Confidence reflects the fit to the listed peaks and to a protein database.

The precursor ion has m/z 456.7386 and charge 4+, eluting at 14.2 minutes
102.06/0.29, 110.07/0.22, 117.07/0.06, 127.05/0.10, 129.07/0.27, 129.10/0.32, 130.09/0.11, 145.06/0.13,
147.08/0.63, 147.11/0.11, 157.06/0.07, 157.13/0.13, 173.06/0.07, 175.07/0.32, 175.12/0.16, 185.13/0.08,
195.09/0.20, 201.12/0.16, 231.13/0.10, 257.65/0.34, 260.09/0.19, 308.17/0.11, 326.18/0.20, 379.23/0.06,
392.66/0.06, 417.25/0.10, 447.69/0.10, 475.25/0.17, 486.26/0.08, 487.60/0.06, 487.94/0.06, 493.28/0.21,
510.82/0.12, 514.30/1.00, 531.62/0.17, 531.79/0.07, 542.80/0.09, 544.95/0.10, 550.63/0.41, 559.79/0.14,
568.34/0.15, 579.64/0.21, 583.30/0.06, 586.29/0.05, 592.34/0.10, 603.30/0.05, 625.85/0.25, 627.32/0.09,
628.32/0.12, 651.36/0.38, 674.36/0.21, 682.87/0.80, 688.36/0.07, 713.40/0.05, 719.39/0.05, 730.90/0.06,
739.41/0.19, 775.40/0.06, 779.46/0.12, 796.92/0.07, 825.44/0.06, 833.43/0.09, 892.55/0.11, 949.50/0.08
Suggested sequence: SSGDINDDKLKHPLER
ID confidence: 0.99
Modified residues: none | Formula: C76H126N24O28 | Monoisotopic mass: 1822.9173 Da | Precursor mass error: +4.4 ppm | Share of listed intensity explained: 69% | Backbone bonds with an ion: 14 of 15 | Source protein: Recombinase RecA (C3Y92_15825, A0A4P6HT58) | Position in protein: 464-479
Fragment assignments:
102.06/0.29 "imm E", 110.07/0.22 "imm H", 117.07/0.06 "internal SG-CO", 127.05/0.10 "internal SG-H2O", 129.07/0.27 "n/a", 129.10/0.32 "n/a", 130.09/0.11 "n/a", 145.06/0.13 "internal SG",
147.08/0.63 "a(2)", 147.11/0.11 "n/a", 157.06/0.07 "b(2)-H2O", 157.13/0.13 "n/a", 173.06/0.07 "internal GD", 175.07/0.32 "b(2)", 175.12/0.16 "y(1)", 185.13/0.08 "n/a",
195.09/0.20 "n/a", 201.12/0.16 "n/a", 231.13/0.10 "n/a", 257.65/0.34 "y(4) 2+", 260.09/0.19 "internal SGD", 308.17/0.11 "n/a", 326.18/0.20 "y(5) 2+", 379.23/0.06 "y(9) 3+",
392.66/0.06 "n/a", 417.25/0.10 "y(3)", 447.69/0.10 "n/a", 475.25/0.17 "n/a", 486.26/0.08 "n/a", 487.60/0.06 "n/a", 487.94/0.06 "n/a", 493.28/0.21 "y(12) 3+",
510.82/0.12 "y(8) 2+", 514.30/1.00 "y(4)", 531.62/0.17 "y(13) 3+", 531.79/0.07 "n/a", 542.80/0.09 "n/a", 544.95/0.10 "n/a", 550.63/0.41 "y(14) 3+", 559.79/0.14 "n/a",
568.34/0.15 "y(9) 2+", 579.64/0.21 "y(15) 3+", 583.30/0.06 "n/a", 586.29/0.05 "n/a", 592.34/0.10 "n/a", 603.30/0.05 "n/a", 625.85/0.25 "y(10) 2+", 627.32/0.09 "n/a",
628.32/0.12 "n/a", 651.36/0.38 "y(5)", 674.36/0.21 "y(11)-NH3 2+", 682.87/0.80 "y(11) 2+", 688.36/0.07 "n/a", 713.40/0.05 "n/a", 719.39/0.05 "n/a", 730.90/0.06 "y(12)-NH3 2+",
739.41/0.19 "y(12) 2+", 775.40/0.06 "n/a", 779.46/0.12 "y(6)", 796.92/0.07 "y(13) 2+", 825.44/0.06 "y(14) 2+", 833.43/0.09 "n/a", 892.55/0.11 "y(7)", 949.50/0.08 "n/a"

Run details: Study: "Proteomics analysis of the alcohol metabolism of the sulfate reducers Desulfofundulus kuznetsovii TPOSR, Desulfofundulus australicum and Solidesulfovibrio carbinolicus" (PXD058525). Experimental condition: material: cells; genotype: wild type; treatment: electron donor: methanol; dose: 20 mM; medium: sulfate basal medium with cobalt and vitamin B12; time: mid-exponential phase. Protease used: trypsin. Instrument: Orbitrap Exploris 480 (fragmentation by HCD).